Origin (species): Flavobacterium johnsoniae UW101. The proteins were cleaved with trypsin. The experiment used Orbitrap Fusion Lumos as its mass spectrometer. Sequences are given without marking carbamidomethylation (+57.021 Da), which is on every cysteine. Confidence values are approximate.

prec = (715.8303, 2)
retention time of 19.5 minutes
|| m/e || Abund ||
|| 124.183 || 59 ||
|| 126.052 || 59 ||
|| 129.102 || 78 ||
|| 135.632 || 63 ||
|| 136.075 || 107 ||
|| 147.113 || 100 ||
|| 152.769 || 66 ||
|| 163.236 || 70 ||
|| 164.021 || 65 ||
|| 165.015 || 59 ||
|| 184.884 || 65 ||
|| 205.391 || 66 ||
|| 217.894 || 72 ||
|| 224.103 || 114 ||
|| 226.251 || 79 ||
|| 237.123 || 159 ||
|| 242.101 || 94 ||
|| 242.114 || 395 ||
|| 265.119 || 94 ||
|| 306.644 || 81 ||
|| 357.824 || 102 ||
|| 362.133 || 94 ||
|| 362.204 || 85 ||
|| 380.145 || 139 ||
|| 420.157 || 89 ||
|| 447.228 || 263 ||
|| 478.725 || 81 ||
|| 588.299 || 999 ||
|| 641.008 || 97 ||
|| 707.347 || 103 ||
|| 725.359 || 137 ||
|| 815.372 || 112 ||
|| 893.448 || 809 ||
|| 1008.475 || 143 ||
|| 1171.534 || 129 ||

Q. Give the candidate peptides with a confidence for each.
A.
1) GTTYDPAHPENTK [99%]

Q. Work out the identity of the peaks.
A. 588.299 is y5, 893.448 is y8, 242.114 is b3-H2O, 447.228 is y8^2, 237.123 is internal TY-CO, 1008.475 is y9, 380.145 is internal TYD, 725.359 is y6, 1171.534 is y10, 136.075 is imm Y, 707.347 is y6-H2O, 147.113 is y1, 265.119 is internal TY, 362.133 is internal TYD-H2O, 362.204 is y3, 129.102 is y1-H2O